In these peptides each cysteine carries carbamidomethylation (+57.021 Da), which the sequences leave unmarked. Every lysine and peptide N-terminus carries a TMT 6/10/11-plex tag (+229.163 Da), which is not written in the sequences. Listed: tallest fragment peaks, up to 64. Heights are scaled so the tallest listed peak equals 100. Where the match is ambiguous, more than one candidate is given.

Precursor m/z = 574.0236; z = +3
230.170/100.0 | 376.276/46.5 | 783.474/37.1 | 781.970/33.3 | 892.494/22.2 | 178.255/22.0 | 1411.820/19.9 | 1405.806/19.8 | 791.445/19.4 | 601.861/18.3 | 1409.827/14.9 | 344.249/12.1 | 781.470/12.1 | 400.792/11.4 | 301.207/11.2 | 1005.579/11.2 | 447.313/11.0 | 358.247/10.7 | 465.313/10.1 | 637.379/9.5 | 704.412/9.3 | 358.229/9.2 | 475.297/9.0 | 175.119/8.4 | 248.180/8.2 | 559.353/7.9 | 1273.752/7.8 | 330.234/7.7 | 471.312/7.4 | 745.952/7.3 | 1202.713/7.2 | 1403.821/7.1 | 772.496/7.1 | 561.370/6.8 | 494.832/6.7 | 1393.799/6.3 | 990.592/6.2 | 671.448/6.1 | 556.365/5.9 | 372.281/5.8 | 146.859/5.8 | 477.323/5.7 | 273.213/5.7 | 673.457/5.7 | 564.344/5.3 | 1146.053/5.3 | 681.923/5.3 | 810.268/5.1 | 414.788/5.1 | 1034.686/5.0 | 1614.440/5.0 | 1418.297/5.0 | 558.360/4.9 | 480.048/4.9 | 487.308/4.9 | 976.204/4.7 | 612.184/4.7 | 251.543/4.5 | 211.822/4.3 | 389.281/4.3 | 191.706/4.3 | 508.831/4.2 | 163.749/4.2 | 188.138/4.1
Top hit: QKLTSEGAAK
Estimated confidence: 0.99
Formula: C67[13C]12H137N16[15N]3O22 | Explained intensity: 45% | Bonds covered: 8 of 9 | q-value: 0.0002 | Taxon: Homo sapiens | Precursor neutral mass: 1719.049 Da
What each peak is: 376.28 is y1 | 447.31 is y2 | 704.41 is y5 | 791.45 is y6 | 892.49 is y7 | 1005.58 is y8 | 681.92 is y9^2 | 358.23 is b1 | 358.25 is b2^2 | 414.79 is b3^2 | 465.31 is b4^2 | 508.83 is b5^2 | 1202.71 is b7 | 601.86 is b7^2 | 1273.75 is b8 | 637.38 is b8^2 | 564.34 is b6-H2O^2 | 330.23 is a1 | 230.17 is intact tag

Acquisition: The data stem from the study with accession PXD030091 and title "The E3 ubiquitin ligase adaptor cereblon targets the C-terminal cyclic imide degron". The study's record names Homo sapiens and Bos taurus. Enzymatic digestion was performed using trypsin. Acquisition details: instrument Orbitrap Fusion Lumos, fragmentation HCD.